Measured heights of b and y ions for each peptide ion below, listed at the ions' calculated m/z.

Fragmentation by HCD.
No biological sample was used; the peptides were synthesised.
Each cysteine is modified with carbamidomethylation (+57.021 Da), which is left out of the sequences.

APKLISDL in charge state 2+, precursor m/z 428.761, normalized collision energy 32
132.102 999 y1
169.097 120 b2
247.129 270 y2
297.192 170 b3
334.161 50 y3
363.213 30 b7^2+
393.242 170 y7^2+
410.276 380 b4
447.245 20 y4
523.360 210 b5
560.329 20 y5
610.392 190 b6
688.424 170 y6
725.419 250 b7
785.477 100 y7

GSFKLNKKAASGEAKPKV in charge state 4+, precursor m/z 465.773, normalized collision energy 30
118.086 285 y1
145.061 190 b2
271.687 761 y5^2+
343.234 999 y3
362.549 238 y11^3+
408.235 190 y8^2+
443.753 500 y9^2+
452.274 476 b8^2+
479.272 428 y10^2+
480.956 214 y14^3+
523.311 214 b10^2+
523.654 357 y15^3+
533.308 262 b5
542.366 357 y5
543.319 262 y11^2+
572.677 571 y16^3+
581.669 666 b17^3+
595.338 166 b12^2+
647.351 190 b6
659.859 690 b13^2+
695.378 238 b14^2+
728.430 214 y7
815.462 190 y8

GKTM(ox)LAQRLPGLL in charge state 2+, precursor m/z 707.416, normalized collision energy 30
132.102 140 y1
186.124 500 b2
245.186 150 y2
287.171 140 b3
399.260 999 y4
434.207 140 b4
451.747 110 b8^2+
508.289 160 b9^2+
512.344 100 y5
547.291 230 b5
556.816 110 b10^2+
585.327 380 b11^2+
618.328 250 b6
641.869 500 b12^2+
668.445 230 y6
796.504 360 y7
867.541 759 y8
902.488 110 b8
980.625 380 y9
1015.572 460 b9
1127.661 190 y10
1228.708 250 y11